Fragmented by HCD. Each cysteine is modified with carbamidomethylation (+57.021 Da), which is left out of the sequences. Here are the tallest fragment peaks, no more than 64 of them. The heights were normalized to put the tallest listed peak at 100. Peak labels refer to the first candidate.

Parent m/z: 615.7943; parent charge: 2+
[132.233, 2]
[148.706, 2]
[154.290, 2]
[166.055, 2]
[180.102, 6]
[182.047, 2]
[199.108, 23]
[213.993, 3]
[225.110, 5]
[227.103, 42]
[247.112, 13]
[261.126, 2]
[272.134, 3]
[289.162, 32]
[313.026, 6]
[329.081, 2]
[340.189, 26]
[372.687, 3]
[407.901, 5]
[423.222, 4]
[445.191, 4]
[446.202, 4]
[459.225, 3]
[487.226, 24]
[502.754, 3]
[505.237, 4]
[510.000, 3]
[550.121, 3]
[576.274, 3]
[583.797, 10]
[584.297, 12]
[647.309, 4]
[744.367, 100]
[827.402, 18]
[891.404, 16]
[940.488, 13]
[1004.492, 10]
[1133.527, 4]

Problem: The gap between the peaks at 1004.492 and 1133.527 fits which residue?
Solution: Spacing 129.035 -> glutamate (E), residue mass 129.043.

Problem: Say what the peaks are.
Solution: 289.162 [y2 +NR], 505.237 [y4 +TD], 576.274 [y5 +A], 647.309 [y6 +A], 744.367 [y7 +P], 372.687 [y7(2+)], 891.404 [y8 +M(+15.99)], 446.202 [y8(2+)], 1004.492 [y9 +I], 502.754 [y9(2+)], 1133.527 [y10 +E], 227.103 [b2 +PE], 340.189 [b3 +I], 487.226 [b4 +M(+15.99)], 827.402 [b8], 272.134 [y2-17], 940.488 [y9-64], 423.222 [b4-64], 199.108 [a2], 583.797 [precursor-64(2+)], 261.126 [int IM(+15.99)], 584.297 [precursor-64(2+) isotope]

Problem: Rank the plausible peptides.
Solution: PEIM(+15.99)PAATDNR
Confidence in the match: 99%

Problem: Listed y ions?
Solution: y2, y4, y5, y6, y7, y8, y9 and y10.

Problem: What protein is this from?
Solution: Aminoacylase-1 (ACY1, Q03154), residues 340 to 350.

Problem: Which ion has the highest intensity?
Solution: m/z: 744.367 | Ion: y7 | Description: the last 7 residues (PAATDNR), charge 1+

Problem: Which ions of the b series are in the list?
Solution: b2, b3, b4 and b8.